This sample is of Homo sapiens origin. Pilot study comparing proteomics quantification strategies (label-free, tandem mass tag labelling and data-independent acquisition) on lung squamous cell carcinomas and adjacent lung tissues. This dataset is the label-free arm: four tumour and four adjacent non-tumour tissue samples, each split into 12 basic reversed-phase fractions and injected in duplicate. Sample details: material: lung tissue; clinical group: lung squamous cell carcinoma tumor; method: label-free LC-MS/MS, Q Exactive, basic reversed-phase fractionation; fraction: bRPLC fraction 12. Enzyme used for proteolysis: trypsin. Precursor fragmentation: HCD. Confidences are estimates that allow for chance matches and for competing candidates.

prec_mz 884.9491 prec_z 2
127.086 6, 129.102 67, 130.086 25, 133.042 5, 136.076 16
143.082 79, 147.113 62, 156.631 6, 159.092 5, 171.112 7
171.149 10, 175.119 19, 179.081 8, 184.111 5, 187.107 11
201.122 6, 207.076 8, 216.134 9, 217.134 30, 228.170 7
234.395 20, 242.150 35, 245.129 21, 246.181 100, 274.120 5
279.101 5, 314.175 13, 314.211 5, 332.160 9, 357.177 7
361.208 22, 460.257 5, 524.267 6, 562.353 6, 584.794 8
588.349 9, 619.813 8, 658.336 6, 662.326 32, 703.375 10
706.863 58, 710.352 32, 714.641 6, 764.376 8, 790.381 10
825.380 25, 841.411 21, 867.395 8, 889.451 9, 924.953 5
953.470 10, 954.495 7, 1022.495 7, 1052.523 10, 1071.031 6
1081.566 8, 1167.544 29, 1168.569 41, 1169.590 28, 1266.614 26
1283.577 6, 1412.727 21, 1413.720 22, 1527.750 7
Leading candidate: [+43.0058]-VVDPFSKKDWYDVK
Confidence in the match: confident, 99%
Mods: carbamylation on the N-terminus
Calculated mass: 1767.8832 Da
Intensity explained: 64%
Bond coverage: 12 of 13
Protein match: Small ribosomal subunit protein eS1 (RPS3A, P61247)
Precursor neutral mass: 1767.884 Da
Order not shown by the fragments: F5-S6
Annotated peaks:
- 147.11: y1
- 246.18: y2
- 361.21: y3
- 524.27: y4
- 710.35: y5
- 825.38: y6
- 953.47: y7
- 1081.57: y8
- 658.34: y10²⁺
- 1412.73: y11
- 706.86: y11²⁺
- 1527.75: y12
- 764.38: y12²⁺
- 143.08: b1
- 242.15: b2
- 357.18: b3
- 129.10: y1-H2O
- 130.09: y1-NH3
- 228.17: y2-H2O
- 216.13: internal SK
- 217.13: internal PF-CO
- 245.13: internal PF
- 332.16: internal PFS
- 460.26: internal PFSK
- 588.35: internal PFSKK
- 703.38: internal PFSKKD
- 136.08: Y immonium
- 159.09: W immonium
- 1413.72: y11 M+1